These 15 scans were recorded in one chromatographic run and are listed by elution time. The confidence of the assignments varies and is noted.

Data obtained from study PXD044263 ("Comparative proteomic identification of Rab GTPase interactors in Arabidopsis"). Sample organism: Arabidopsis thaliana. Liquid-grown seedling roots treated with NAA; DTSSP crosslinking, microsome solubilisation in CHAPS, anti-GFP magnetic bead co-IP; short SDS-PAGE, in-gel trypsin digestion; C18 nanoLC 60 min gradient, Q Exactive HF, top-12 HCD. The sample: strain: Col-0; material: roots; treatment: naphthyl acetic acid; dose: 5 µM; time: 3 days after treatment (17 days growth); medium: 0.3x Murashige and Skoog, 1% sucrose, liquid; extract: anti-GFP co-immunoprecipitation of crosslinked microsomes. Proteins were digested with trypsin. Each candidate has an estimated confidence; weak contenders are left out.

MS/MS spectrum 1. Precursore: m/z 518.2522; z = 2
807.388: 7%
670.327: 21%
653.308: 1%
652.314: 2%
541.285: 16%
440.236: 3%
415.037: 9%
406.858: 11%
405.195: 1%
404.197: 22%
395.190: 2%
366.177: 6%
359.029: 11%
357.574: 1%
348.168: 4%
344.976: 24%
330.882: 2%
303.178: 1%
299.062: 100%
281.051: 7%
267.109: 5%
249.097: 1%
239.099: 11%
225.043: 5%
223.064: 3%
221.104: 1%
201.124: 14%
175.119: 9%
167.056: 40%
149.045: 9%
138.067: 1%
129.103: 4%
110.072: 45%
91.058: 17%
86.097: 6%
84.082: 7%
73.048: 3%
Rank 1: DIHETHQR [high]
Fragment matches:
86.097,immonium L/I
110.072,immonium H
175.119,y1+
201.124,a2+
303.178,y2+
348.168,b3-H2O+
366.177,b3+
395.190,y6-H2O++
404.197,y6++
440.236,y3+
541.285,y4+
652.314,y5-H2O+
670.327,y5+
807.388,y6+

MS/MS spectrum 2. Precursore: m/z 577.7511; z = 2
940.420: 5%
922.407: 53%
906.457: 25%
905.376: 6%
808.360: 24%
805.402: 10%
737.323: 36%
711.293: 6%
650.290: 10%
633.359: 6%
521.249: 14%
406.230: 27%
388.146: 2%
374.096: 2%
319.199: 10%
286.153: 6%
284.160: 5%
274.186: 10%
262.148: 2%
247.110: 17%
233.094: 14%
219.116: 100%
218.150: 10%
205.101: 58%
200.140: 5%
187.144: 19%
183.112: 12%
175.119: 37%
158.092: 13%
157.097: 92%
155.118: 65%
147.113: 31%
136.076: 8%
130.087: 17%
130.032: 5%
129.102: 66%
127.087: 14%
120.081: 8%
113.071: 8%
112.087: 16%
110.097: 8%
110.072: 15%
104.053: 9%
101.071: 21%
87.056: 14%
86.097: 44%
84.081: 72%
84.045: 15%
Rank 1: TMNASEC[+57.0215]VSR [high]
Fragment matches:
84.045,immonium E-H2O
87.056,immonium N
104.053,immonium M
112.087,immonium R-NH3
158.092,y1-NH3+
175.119,y1+
205.101,a2+
233.094,b2+
262.148,y2+
521.249,y4+
650.290,y5+
737.323,y6+
808.360,y7+
905.376,y8-NH3+
922.407,y8+
Apparently also in the isolation window: M[+15.9949]VTGDNISTAK, charge 2, m/z 576.78; its peaks: y1+ 147.113, y2+ 218.150, b2+ 247.110, y3+ 319.199, y4+ 406.230, y6+ 633.359, y8+ 805.402, y9+ 906.457

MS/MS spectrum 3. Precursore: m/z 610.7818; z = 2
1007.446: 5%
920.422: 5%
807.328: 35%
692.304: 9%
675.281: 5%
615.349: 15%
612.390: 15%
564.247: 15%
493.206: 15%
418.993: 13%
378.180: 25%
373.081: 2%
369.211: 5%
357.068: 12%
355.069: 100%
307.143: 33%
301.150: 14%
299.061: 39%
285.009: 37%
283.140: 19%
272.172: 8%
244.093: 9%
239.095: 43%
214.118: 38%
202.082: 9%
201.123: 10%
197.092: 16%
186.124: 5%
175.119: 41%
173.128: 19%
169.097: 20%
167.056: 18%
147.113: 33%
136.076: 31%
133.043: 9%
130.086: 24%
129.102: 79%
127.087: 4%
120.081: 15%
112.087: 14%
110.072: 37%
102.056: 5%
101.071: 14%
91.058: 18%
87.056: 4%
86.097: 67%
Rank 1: VNSIDQADAC[+57.0215]K [high]
Fragment matches:
86.097,immonium L/I
87.056,immonium N
101.071,immonium Q
129.102,y1-H2O+
130.086,y1-NH3+
133.043,immonium C(cam)
147.113,y1+
186.124,a2+
197.092,b2-NH3+
214.118,b2+
283.140,b3-H2O+
301.150,b3+
307.143,y2+
378.180,y3+
493.206,y4+
564.247,y5+
675.281,y6-NH3+
692.304,y6+
807.328,y7+
1007.446,y9+

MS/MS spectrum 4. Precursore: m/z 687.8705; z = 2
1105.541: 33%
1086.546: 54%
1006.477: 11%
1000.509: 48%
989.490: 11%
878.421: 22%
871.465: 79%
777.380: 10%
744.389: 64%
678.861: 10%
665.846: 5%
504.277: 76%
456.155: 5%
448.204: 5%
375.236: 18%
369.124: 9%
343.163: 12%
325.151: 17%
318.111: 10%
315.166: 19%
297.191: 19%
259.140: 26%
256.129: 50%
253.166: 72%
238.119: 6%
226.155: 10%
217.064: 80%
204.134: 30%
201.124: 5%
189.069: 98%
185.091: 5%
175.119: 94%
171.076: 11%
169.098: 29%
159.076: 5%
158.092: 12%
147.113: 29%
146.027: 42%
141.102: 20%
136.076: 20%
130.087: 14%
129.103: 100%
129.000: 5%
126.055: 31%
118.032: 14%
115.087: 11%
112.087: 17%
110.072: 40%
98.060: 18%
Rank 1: IRVQTSADEVTR [high]
Fragment matches:
112.087,immonium R-NH3
158.092,y1-NH3+
175.119,y1+
253.166,b2-NH3+
259.140,y2-NH3+
375.236,y3+
504.277,y4+
678.861,precursor-H2O++
777.380,y7+
871.465,b8+
878.421,y8+
1000.509,b9+
1006.477,y9+
1105.541,y10+

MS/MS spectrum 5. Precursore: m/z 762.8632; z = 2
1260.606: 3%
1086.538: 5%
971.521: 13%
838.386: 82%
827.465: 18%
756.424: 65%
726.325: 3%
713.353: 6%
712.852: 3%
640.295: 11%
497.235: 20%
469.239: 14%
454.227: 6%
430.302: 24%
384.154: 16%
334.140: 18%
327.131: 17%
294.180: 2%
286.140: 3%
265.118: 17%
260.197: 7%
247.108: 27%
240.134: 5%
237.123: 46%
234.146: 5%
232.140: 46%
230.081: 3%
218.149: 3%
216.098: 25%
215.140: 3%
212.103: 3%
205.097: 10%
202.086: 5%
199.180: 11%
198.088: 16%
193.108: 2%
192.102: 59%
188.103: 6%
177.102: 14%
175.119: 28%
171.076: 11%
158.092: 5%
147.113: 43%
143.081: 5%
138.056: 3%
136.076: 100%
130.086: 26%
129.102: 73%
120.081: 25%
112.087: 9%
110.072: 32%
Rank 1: YTSSDGSAPNDGIIK [high]
Fragment matches:
129.102,y1-H2O+
130.086,y1-NH3+
136.076,immonium Y
147.113,y1+
198.088,internal GSA-H2O
212.103,internal PN
216.098,internal GSA
237.123,a2+
247.108,b2-H2O+
260.197,y2+
265.118,b2+
286.140,internal DGI
327.131,internal PND
334.140,b3-H2O+
384.154,internal PNDG
430.302,y4+
497.235,internal PNDGI
756.424,y7+
827.465,y8+
971.521,y10+
1086.538,y11+
1260.606,y13+

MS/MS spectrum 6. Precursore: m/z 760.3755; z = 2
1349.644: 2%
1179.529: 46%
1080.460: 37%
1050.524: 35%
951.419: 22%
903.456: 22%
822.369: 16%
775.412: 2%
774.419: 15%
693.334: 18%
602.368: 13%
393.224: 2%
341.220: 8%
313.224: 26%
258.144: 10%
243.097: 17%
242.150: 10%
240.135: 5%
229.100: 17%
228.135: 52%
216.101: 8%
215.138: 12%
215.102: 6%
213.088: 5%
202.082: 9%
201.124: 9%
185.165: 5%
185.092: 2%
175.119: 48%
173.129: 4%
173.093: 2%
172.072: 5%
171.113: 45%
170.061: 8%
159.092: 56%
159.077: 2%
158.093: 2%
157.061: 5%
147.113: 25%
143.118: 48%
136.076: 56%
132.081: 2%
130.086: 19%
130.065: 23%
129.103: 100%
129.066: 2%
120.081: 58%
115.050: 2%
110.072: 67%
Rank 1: VAGIVEEEGNEFAR [high]
Fragment matches:
120.081,immonium F
143.118,a2+
158.093,y1-NH3+
171.113,b2+
175.119,y1+
228.135,b3+
242.150,internal AGI
313.224,a4+
341.220,b4+
393.224,y3+
693.334,y6+
822.369,y7+
951.419,y8+
1080.460,y9+
1179.529,y10+
1349.644,y12+

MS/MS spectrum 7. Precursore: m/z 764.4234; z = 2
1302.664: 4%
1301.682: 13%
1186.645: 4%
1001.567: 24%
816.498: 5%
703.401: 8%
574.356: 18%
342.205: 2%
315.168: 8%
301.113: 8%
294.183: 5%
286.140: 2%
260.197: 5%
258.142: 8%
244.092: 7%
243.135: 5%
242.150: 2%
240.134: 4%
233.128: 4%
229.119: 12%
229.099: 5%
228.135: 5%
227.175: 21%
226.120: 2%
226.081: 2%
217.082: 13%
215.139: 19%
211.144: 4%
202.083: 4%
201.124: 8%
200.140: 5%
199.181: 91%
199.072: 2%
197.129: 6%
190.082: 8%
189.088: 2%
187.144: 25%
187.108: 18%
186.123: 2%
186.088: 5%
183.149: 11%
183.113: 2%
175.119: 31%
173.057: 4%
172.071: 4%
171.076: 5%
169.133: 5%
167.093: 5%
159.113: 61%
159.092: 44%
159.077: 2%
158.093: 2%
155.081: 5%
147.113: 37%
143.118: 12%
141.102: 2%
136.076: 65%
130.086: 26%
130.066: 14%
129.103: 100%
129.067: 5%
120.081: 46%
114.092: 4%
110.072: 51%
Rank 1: LIDGQGGALESNLIK [high]
Fragment matches:
129.103,y1-H2O+
130.086,y1-NH3+
147.113,y1+
186.088,internal GGA
199.181,a2+
227.175,b2+
242.150,internal GAL
260.197,y2+
286.140,internal IDG
301.113,internal DGQ
315.168,internal SNL
342.205,b3+
574.356,y5+
703.401,y6+
1001.567,y10+
1186.645,y12+
1301.682,y13+

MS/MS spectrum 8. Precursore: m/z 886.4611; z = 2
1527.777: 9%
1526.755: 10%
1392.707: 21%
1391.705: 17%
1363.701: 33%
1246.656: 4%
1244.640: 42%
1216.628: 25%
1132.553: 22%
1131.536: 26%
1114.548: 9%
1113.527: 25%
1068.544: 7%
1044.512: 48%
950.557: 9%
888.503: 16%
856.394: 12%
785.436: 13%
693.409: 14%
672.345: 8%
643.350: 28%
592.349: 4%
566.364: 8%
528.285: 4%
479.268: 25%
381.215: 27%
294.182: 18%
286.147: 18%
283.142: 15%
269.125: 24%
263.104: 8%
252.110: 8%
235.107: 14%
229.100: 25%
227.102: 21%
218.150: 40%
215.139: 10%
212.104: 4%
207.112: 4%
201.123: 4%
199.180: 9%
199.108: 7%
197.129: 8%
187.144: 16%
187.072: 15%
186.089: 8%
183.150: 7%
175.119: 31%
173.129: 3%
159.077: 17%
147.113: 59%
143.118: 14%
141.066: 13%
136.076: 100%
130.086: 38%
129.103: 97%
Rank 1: ERPAFALSGDSLFYAK [fairly high]
Fragment matches:
129.103,y1-H2O+
130.086,y1-NH3+
136.076,immonium Y
147.113,y1+
201.123,y2-NH3+
207.112,internal YA-CO
218.150,y2+
235.107,internal YA
269.125,b2-NH3+
286.147,b2+
381.215,y3+
528.285,y4+
672.345,b6+
785.436,b7+
1044.512,b10+
1113.527,b11-H2O+
1131.536,b11+
1216.628,a12+
1244.640,b12+
1363.701,a13+
1391.705,b13+
1392.707,b13+ isotope

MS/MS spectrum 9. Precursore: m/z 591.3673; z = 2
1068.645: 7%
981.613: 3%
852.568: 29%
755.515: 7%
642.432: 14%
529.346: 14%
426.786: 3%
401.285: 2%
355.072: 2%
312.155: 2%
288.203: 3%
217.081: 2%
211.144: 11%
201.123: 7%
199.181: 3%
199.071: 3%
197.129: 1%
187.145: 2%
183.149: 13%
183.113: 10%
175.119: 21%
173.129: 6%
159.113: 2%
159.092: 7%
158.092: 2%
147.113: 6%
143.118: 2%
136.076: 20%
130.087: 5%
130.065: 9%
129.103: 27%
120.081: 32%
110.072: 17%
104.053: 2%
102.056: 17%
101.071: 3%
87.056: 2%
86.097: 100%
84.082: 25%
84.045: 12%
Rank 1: ISEPLIQILR [high]
Fragment matches:
84.045,immonium E-H2O
86.097,immonium L/I
101.071,immonium Q
102.056,immonium E
158.092,y1-NH3+
173.129,a2+
175.119,y1+
183.113,b2-H2O+
183.149,internal PL-CO
199.071,internal SE-H2O
201.123,b2+
211.144,internal PL
217.081,internal SE
288.203,y2+
312.155,b3-H2O+
401.285,y3+
426.786,y7++
529.346,y4+
642.432,y5+
755.515,y6+
852.568,y7+
981.613,y8+
1068.645,y9+

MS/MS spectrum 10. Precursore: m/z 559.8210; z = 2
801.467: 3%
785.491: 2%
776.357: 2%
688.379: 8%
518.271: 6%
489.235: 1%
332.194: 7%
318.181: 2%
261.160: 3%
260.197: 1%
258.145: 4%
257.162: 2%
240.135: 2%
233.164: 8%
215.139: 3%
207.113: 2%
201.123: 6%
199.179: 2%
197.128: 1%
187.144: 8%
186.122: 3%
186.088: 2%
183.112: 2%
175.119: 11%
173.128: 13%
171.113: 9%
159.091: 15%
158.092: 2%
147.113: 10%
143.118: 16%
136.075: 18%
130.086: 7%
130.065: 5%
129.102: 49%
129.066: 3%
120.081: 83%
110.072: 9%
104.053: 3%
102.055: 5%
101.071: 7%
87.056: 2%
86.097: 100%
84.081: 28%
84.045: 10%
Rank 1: LGFLGLWGQK [high]
Fragment matches:
84.045,immonium Q-NH3
84.081,immonium K-NH3
86.097,immonium L/I
101.071,immonium Q
120.081,immonium F
129.102,y1-H2O+
130.086,y1-NH3+
143.118,a2+
147.113,y1+
158.092,internal GQ-CO
159.091,immonium W
171.113,b2+
186.088,internal GQ
233.164,internal FL-CO
257.162,y2-H2O+
258.145,y2-NH3+
261.160,internal FL
318.181,b3+
332.194,y3+
518.271,y4+
688.379,y6+
801.467,y7+

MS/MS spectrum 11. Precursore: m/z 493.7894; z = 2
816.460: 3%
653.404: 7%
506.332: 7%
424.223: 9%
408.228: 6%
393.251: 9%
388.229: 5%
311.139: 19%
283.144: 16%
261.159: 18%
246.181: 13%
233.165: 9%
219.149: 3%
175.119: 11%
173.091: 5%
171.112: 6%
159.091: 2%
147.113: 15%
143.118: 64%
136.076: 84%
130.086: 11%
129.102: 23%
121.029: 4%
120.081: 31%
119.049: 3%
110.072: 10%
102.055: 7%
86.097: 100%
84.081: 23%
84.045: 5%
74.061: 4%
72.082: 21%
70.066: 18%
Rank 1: GLYFLFVK [high]
Fragment matches:
72.082,immonium V
84.081,immonium K-NH3
86.097,immonium L/I
120.081,immonium F
129.102,y1-H2O+
130.086,y1-NH3+
136.076,immonium Y
143.118,a2+
147.113,y1+
171.112,b2+
233.165,internal FL-CO
246.181,y2+
261.159,internal FL
283.144,internal YF-CO
311.139,internal YF
393.251,y3+
408.228,internal FLF
424.223,internal LYF
506.332,y4+
653.404,y5+
816.460,y6+

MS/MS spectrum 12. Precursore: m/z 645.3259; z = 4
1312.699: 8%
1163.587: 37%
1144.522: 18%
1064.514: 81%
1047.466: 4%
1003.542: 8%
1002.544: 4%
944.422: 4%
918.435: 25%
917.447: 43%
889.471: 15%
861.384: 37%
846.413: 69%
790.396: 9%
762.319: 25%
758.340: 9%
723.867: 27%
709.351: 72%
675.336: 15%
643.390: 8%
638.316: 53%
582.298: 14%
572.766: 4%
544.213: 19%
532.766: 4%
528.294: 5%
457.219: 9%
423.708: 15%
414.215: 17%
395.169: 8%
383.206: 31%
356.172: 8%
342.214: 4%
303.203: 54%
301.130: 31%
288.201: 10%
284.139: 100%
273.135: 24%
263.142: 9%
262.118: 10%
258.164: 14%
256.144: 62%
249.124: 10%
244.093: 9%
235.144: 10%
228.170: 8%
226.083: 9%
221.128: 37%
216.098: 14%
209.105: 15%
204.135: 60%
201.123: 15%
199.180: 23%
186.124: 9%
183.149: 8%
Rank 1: VKNWITFNEPWVFAHAGYDVGK [high]
Fragment matches:
186.124,y2-H2O+
204.135,y2+
209.105,internal AH
216.098,internal NE-CO
221.128,internal TF-CO
226.083,internal NE-H2O
228.170,b2+
244.093,internal NE
249.124,internal TF
256.144,internal PW-CO
262.118,internal FN
273.135,internal NW-CO
284.139,internal PW
301.130,internal NW
303.203,y3+
342.214,b3+
356.172,internal FAH
383.206,internal PWV
414.215,internal NWI
423.708,y8++
528.294,b4+
532.766,y10++
582.298,y11++
638.316,y6+
675.336,y12++
709.351,y7+
723.867,y13++
846.413,y8+
917.447,y9+
1003.542,b8+
1064.514,y10+
1163.587,y11+

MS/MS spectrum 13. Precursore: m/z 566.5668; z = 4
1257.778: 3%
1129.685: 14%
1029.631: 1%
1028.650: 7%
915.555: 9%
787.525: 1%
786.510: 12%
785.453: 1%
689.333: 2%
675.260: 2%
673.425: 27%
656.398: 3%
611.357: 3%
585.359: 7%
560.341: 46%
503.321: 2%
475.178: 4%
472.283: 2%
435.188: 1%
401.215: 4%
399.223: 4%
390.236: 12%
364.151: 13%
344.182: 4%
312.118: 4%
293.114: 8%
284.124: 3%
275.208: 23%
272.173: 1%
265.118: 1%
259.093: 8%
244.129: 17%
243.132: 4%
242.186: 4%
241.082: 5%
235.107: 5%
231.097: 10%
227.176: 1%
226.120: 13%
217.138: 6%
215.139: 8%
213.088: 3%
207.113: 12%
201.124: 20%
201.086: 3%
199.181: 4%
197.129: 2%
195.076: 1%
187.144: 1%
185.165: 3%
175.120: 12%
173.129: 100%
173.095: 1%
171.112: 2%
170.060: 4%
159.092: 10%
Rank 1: SLEEAYEALKTLEILGIDKK [high]
Fragment matches:
171.112,internal LG
173.129,a2+
187.144,internal TL-CO
197.129,internal TL-H2O
199.181,internal IL-CO
201.086,internal EA
201.124,b2+
207.113,internal AY-CO
215.139,internal TL
227.176,internal IL
231.097,internal EE-CO
235.107,internal AY
241.082,internal EE-H2O
242.186,internal LK
243.132,internal LE
244.129,internal DK
259.093,internal EE
265.118,internal YE-CO
275.208,y2+
293.114,internal YE
344.182,internal TLE
364.151,internal EAY
390.236,y3+
399.223,internal LGID
435.188,internal AYEA
503.321,y4+
560.341,y5+
656.398,y6-NH3+
673.425,y6+
786.510,y7+
915.555,y8+
1129.685,y10+
1257.778,y11+

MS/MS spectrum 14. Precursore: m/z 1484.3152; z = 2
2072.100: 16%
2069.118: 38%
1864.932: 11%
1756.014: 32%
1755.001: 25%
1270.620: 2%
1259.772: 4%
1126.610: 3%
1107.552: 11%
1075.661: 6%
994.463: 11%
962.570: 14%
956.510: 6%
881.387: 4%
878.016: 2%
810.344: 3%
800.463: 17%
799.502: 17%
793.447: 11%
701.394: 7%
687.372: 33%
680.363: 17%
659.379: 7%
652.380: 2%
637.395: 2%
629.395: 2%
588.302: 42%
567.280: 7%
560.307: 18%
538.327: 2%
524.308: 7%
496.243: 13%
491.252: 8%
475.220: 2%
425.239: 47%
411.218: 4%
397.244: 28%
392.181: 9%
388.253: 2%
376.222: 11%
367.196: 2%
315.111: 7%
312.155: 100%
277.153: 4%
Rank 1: IVPVDIYVPGC[+57.0215]PPTAEALLYGLLQLQK [fairly high]
Fragment matches:
312.155,internal PVD
315.111,internal PGC[+57.0215]
367.196,internal PPTA
376.222,internal IYV
388.253,y3+
392.181,internal DIY
425.239,internal PVDI
491.252,internal VDIY
496.243,internal PPTAE
524.308,b5+
567.280,internal PPTAEA
588.302,internal PVDIY
629.395,y5+
637.395,b6+
687.372,internal PVDIYV
799.502,y7+
800.463,b7+
878.016,y16++
962.570,y8+
1075.661,y9+
1259.772,y11+
1755.001,y16+
1756.014,y16+ isotope
2069.118,y19+

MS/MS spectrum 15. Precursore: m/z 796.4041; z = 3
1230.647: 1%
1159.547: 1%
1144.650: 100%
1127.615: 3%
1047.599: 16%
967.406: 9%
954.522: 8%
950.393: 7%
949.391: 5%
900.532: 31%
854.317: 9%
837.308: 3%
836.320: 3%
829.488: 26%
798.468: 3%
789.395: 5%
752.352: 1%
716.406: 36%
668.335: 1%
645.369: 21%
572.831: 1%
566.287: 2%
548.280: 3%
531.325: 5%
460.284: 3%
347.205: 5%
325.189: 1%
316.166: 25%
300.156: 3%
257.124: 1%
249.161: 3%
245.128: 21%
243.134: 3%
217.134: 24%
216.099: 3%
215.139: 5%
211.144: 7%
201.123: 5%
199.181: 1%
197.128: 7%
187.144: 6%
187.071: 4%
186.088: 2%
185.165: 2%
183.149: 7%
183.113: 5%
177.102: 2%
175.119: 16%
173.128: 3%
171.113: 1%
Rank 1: TNM[+15.9949]C[+57.0215]MSLLYLPFALANALTAR [low]; alternatively TNMC[+57.0215]M[+15.9949]SLLYLPFALANALTAR [low]
The site of the modification is ambiguous.
Fragment matches (best match):
173.128,internal SL-CO
175.119,y1+
183.113,internal SL-H2O
183.149,internal LP-CO
186.088,internal AN
187.144,internal LT-CO
197.128,internal LT-H2O
201.123,internal SL
211.144,internal LP
215.139,internal LT
216.099,b2+
217.134,internal PF-CO
245.128,internal PF
257.124,internal ANA
316.166,internal PFA
347.205,y3+
460.284,y4+
531.325,y5+
572.831,y11++
645.369,y6+
716.406,y7+
829.488,y8+
836.320,b7-H2O+
837.308,b7-NH3+
854.317,b7+
900.532,y9+
949.391,b8-H2O+
950.393,b8-NH3+
967.406,b8+
1047.599,y10+
1127.615,y11-NH3+
1144.650,y11+